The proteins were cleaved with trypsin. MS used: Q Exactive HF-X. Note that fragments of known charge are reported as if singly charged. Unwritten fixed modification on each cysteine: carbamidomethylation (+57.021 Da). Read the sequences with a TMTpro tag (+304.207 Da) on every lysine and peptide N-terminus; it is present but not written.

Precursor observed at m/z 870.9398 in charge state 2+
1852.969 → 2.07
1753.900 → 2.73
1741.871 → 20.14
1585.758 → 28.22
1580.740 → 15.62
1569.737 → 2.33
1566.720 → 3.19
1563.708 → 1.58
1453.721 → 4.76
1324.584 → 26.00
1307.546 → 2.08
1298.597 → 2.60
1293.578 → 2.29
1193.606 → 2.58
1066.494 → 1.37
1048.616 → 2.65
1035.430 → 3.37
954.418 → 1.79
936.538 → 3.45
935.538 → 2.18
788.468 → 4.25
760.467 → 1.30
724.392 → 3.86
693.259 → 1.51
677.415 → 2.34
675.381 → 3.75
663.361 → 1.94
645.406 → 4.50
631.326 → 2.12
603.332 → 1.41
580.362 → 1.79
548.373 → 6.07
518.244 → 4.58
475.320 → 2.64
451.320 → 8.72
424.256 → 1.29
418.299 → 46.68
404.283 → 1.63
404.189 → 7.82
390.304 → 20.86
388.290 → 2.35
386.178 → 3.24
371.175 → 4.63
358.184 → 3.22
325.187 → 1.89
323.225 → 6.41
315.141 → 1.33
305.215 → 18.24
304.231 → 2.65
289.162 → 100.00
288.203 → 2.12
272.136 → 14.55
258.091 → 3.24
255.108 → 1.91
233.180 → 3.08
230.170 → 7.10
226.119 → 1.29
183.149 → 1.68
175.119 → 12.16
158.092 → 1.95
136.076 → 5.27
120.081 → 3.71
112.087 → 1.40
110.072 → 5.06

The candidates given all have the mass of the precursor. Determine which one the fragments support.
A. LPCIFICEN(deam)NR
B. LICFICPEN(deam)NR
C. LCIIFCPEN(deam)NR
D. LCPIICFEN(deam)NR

A, that is, LPCIFICEN(deam)NR.

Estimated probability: 0.99
Fragment assignments: 175.119: y(1), 289.162: y(2), 404.189: y(3), 693.259: y(5), 1066.494: y(8), 418.299: b(1), 675.381: b(3), 788.468: b(4), 935.538: b(5), 1048.616: b(6), 158.092: y(1)-NH3, 272.136: y(2)-NH3, 386.178: y(3)-H2O, 390.304: a(1), 760.467: a(4), 258.091: int. PC, 371.175: int. PCI, 518.244: int. PCIF, 631.326: int. PCIFI, 112.087: immonium R-NH3, 120.081: immonium F, 305.215: cleaved tag